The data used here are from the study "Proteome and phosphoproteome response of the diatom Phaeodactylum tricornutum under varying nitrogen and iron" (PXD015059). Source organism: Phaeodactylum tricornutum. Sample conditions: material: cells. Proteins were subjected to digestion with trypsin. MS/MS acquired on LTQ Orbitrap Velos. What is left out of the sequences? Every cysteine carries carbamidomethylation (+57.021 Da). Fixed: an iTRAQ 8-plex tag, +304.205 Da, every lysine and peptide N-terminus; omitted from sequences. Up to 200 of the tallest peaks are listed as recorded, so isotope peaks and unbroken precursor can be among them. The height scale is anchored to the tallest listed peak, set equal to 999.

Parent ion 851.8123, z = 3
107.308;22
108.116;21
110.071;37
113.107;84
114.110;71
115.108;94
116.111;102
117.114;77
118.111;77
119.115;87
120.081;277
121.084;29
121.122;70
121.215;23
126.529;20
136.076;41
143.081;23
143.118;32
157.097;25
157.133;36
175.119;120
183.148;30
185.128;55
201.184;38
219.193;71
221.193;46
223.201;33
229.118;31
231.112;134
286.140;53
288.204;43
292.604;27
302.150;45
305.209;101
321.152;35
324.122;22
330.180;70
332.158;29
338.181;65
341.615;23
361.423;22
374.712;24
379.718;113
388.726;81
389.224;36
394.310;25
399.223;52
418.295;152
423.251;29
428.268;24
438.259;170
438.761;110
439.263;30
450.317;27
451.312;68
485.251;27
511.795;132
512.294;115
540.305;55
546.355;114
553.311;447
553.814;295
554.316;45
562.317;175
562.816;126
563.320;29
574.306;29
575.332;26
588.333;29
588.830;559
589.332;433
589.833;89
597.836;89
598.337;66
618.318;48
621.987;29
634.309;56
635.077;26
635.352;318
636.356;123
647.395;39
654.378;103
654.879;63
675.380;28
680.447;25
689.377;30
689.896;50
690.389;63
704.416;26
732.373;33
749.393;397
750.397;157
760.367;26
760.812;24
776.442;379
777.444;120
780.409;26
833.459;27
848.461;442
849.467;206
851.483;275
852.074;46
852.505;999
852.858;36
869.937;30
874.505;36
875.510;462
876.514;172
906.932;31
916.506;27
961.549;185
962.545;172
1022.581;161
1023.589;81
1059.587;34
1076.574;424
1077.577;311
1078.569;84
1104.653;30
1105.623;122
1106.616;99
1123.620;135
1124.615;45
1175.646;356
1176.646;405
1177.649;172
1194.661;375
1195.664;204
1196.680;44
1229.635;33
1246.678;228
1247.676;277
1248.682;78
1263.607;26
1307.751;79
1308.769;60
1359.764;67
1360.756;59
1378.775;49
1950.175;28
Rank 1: LQTEVFTAIAVDLVNPSLYR
Confidence: confident, 99%
Mods: only the fixed ones; Molecular formula: C110[13C]7H189N28[15N]O34; Monoisotopic mass: 2552.4157 Da; Precursor error: -0.2 ppm; Backbone bonds with an ion: 17 of 19; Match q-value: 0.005; From protein: 26S proteasome regulatory subunit Rpn7 N-terminal domain-containing protein (PTTT1_LOCUS26350, A0A8J9X5J5); Taxon: Phaeodactylum tricornutum; Termini: one end was not made by the enzyme; Stretches of unproven order: P16-L18
Annotation:
875.510: b5
848.461: y7
1076.574: y9
1176.646: b8-H2O
749.393: y6
776.442: b4
1194.661: b8
1175.646: y10
635.352: y5
1077.577: y9 iso1
1247.676: y11 iso1
1246.678: y11
849.467: y7 iso1
1195.664: b8 iso1
961.549: y8
876.514: b5 iso1
962.545: y8 iso1
1177.649: b8-H2O iso1
1022.581: b6
750.397: y6 iso1
418.295: b1
1123.620: b7
636.356: y5 iso1
1105.623: b7-H2O
777.444: b4 iso1
175.119: y1
546.355: b2
116.111: reporter
115.108: reporter
119.115: reporter
113.107: reporter
1023.589: b6 iso1
1307.751: b9
1248.682: y11 iso2
118.111: reporter
117.114: reporter
114.110: reporter
121.122: reporter
1359.764: y12
338.181: y2
1360.756: y12 iso1
185.128: int AI
286.140: int AVD
399.223: int IAVD
1378.775: b10
618.318: y5-NH3
1124.615: b7 iso1
136.076: Imm-Y
647.395: b3
157.133: int AI-CO
321.152: y2-NH3
732.373: y6-NH3
1229.635: y11-NH3
229.118: int EV
588.333: y10++